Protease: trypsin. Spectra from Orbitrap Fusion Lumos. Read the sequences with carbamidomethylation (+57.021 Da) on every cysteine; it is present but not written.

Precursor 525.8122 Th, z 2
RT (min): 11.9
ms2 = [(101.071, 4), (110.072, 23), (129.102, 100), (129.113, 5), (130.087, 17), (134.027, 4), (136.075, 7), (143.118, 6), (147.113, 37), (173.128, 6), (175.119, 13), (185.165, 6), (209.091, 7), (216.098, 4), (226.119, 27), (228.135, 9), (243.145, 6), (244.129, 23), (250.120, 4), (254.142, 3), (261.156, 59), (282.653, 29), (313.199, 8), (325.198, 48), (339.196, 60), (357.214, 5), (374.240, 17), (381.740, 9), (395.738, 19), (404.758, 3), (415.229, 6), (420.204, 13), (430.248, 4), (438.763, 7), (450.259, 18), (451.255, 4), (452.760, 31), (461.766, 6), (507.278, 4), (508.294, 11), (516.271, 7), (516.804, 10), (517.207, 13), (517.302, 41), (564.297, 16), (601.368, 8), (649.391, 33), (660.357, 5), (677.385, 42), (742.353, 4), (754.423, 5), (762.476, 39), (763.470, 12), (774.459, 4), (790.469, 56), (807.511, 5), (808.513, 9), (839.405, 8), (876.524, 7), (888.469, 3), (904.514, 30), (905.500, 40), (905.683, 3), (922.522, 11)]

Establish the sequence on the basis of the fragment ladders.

Given a precursor m/z of 525.8122 and a charge of 2+, the neutral mass equals 1049.610 Da.

y fragments, read from the C-terminus, starting with one water and one proton (19.018):
y1 147.113: +128.095 = K
y2 261.156: +114.043 = N
y3 374.240: +113.084 = L/I
y? 601.368: +227.128 = a gap that could be A + R, or L/I + N, or Q + V
Final y -> MH+: 449.25 = unidentified residues

b ladder (N-terminus first), start = proton (1.007):
b? 313.199: +312.192 = tentatively R + R
b? 450.259: +137.060 = H
b? 507.278: +57.019 = G
b? 564.297: +57.019 = G
b? 677.385: +113.088 = L/I
b? 790.469: +113.084 = L/I
b? 904.514: +114.045 = N
The gap from the last b ion to the whole peptide (MH+, less water) is 128.09, which corresponds to K

So far the sequence reads [gap 312.192]HGGLLNK, with masses in place of the unread parts. Read L as L or I.

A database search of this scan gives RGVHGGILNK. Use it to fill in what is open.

312.192 = RGV (calculated 312.191)
The peptide's calculated mass is 1049.609 Da.

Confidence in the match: high
Fragment ions: [(129.10, "y1-H2O"), (339.20, "b7++"), (261.16, "y2"), (790.47, "b8"), (677.39, "b7"), (517.30, "prec-NH3++"), (762.48, "a8"), (147.11, "y1"), (649.39, "a7"), (452.76, "b9++"), (904.51, "b9"), (282.65, "b6++"), (110.07, "H immonium"), (244.13, "y2-NH3"), (395.74, "b8++"), (450.26, "b4"), (374.24, "y3"), (130.09, "y1-NH3"), (564.30, "b6"), (516.80, "prec-H2O++"), (228.14, "internal LN"), (313.20, "b3"), (601.37, "y6"), (243.15, "y2-H2O"), (129.11, "a1"), (357.21, "y3-NH3"), (660.36, "b7-NH3"), (507.28, "b5"), (254.14, "b5++")]